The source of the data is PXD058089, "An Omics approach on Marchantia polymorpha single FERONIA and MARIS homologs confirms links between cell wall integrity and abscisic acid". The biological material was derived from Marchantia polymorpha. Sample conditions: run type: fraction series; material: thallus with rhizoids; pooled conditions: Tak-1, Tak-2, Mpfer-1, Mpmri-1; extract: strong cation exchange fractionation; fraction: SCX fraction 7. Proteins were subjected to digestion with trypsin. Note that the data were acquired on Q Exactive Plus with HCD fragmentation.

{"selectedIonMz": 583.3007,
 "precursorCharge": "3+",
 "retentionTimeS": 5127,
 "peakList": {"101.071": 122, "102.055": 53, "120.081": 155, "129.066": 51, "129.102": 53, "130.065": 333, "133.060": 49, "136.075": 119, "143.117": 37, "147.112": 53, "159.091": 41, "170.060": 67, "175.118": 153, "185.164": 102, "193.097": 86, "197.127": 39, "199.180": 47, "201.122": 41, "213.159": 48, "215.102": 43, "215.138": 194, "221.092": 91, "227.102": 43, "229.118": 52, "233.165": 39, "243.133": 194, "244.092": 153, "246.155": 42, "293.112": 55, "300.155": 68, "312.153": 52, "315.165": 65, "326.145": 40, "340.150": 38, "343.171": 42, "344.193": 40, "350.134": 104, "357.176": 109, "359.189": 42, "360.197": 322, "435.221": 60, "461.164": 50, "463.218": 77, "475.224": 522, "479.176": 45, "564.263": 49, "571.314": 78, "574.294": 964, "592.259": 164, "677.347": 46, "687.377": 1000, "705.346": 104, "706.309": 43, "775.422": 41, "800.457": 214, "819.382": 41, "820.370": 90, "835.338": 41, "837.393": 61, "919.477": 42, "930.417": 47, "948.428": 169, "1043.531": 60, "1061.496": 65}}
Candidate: LEGYEIDQILVDNAR 99%
Modified residues: none
Elemental formula: C76H122N20O27
Theoretical neutral mass: 1746.8788 Da
Mass error: +0.8 ppm
Backbone bonds with an ion: 13 of 14
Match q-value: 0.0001
Protein match: PABS domain-containing protein (AXG93_1847s1270, A0A176VIP8)
Organism: Marchantia polymorpha
Observed mass: 1746.880 Da
Peak annotations:
  687.377 y6+
  574.294 y5+
  475.224 y4+
  360.197 y3+
  800.457 y7+
  215.138 a2+
  243.133 b2+
  948.428 b8+
  592.259 b5+
  175.118 y1+
  244.092 internal DQ
  101.071 imm(Q)
  136.075 imm(Y)
  357.176 internal IDQ
  705.346 b6+
  350.134 internal EGY
  185.164 internal LV-CO
  221.092 internal GY
  820.370 b7+
  193.097 internal GY-CO
  463.218 b4+
  300.155 b3+
  435.221 a4+
  293.112 internal YE
  102.055 imm(E)
  229.118 internal ID
  564.263 a5+
  213.159 internal LV
  930.417 b8-H2O+
  677.347 a6+
  479.176 internal EGYE
  215.102 internal VD
  246.155 y2+
  343.171 y3-NH3+
  201.122 internal ID-CO
  344.193 y6++